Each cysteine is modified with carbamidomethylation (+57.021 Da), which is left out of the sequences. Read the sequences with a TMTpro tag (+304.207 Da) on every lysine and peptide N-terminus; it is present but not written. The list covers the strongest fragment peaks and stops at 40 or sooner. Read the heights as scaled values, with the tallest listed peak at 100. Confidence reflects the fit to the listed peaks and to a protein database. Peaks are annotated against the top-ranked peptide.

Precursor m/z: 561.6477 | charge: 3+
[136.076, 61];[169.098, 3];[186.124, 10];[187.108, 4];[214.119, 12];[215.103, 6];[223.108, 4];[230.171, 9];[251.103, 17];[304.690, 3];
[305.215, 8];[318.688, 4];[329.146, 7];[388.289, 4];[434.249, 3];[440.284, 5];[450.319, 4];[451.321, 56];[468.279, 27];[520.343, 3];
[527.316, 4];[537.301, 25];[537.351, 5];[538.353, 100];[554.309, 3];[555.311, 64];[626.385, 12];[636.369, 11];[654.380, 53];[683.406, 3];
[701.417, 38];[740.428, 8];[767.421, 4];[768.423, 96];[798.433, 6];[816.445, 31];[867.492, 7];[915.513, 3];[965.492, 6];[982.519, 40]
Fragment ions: 451.321 = y1; 538.353 = y2; 701.417 = y3; 816.445 = y4; 915.513 = y5; 468.279 = b1; 555.311 = b2; 654.380 = b3; 768.423 = b4; 867.492 = b5; 982.519 = b6; 520.343 = y2-H2O; 683.406 = y3-H2O; 798.433 = y4-H2O; 537.301 = b2-H2O; 636.369 = b3-H2O; 965.492 = b6-NH3; 440.284 = a1; 527.316 = a2; 626.385 = a3; 740.428 = a4; 169.098 = int(SV-H2O); 186.124 = int(VN-CO); 187.108 = int(SV); 214.119 = int(VN); 215.103 = int(VD); 223.108 = int(YS-CO); 251.103 = int(YS); 329.146 = int(NVD); 136.076 = immonium Y; 305.215 = tag ion
Best match: YSVNVDYSK
Certainty: 0.99
Chemical formula: C64[13C]14H121N13[15N]4O23 | Mass error: +2.4 ppm | Bond coverage: 8 of 8 | Source protein: Cytochrome c oxidase subunit NDUFA4 (Ndufa4, Q62425) | Taxon: Mus musculus

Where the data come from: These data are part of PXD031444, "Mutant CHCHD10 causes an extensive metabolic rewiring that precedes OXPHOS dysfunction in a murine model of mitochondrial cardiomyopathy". The sample was taken from Mus musculus. Protease used: trypsin. Mass spectrometer: Orbitrap Fusion Lumos. Fragmentation method: HCD.